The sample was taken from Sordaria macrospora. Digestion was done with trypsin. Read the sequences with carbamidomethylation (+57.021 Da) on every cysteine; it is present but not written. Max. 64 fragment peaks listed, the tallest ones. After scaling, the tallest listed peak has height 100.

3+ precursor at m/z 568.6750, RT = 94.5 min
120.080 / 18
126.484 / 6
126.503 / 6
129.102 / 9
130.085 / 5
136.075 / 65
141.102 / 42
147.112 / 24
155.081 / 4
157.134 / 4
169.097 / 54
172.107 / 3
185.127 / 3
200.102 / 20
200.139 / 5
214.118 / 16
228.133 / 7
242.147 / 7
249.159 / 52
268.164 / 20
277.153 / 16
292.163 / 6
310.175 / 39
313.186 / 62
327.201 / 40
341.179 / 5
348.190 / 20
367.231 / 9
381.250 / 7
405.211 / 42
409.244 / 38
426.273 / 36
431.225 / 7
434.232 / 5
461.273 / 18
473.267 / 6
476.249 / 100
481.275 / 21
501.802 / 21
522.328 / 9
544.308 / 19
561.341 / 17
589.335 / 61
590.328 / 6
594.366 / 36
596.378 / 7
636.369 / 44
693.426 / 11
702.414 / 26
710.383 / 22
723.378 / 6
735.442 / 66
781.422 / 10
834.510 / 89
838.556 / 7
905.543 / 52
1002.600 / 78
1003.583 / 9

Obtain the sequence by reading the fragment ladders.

With a charge of 3+, the precursor at m/z 568.6750 amounts to 1703.003 Da as a neutral molecule.

y ladder (C-terminus first), start = water + proton (19.018):
y1 147.112: +128.094 = K
y2 310.175: +163.063 = Y
y3 409.244: +99.069 = V
y4 522.328: +113.084 = L/I
y5 636.369: +114.041 = N
y6 735.442: +99.073 = V
y7 834.510: +99.068 = V
y8 905.543: +71.033 = A
y9 1002.600: +97.057 = P
Between the last y ion and the whole peptide (MH+): 701.41 = a gap (residues unknown)

b ladder, read from the N-terminal end, beginning with a proton (1.007):
b2 277.153: +276.146 = possibly L/I + Y
b3 405.211: +128.058 = Q
b4 476.249: +71.038 = A
b5 589.335: +113.086 = L/I
b6 702.414: +113.079 = L/I

Sequence with mass gaps: {276.146}QALLPAVVNLVYK. I and L are not distinguished.

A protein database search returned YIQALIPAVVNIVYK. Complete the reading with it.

Gap 276.146 -> YI (276.147)
Whole peptide: calculated 1703.002 Da, measured 1703.003.

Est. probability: 99%
Assigned peaks:
129.102  y(1)-18
130.085  y(1)-17
136.075  immonium Y
141.102  internal PA-28
147.112  y(1)
157.134  internal AL-28
169.097  internal PA
172.107  internal QA-28
185.127  internal AL
200.102  internal QA
200.139  internal NI-28
214.118  internal VN
228.133  internal NI
242.147  internal IQ
249.159  a(2)
268.164  internal PAV
277.153  b(2)
292.163  y(2)-18
310.175  y(2)
313.186  internal IQA
327.201  internal VNI
367.231  internal PAVV
381.250  internal IPAV
405.211  b(3)
409.244  y(3)
426.273  internal IQAL
476.249  b(4)
481.275  internal PAVVN
501.802  y(9)^2
522.328  y(4)
561.341  a(5)
589.335  b(5)
636.369  y(5)
702.414  b(6)
735.442  y(6)
834.510  y(7)
905.543  y(8)
1002.600  y(9)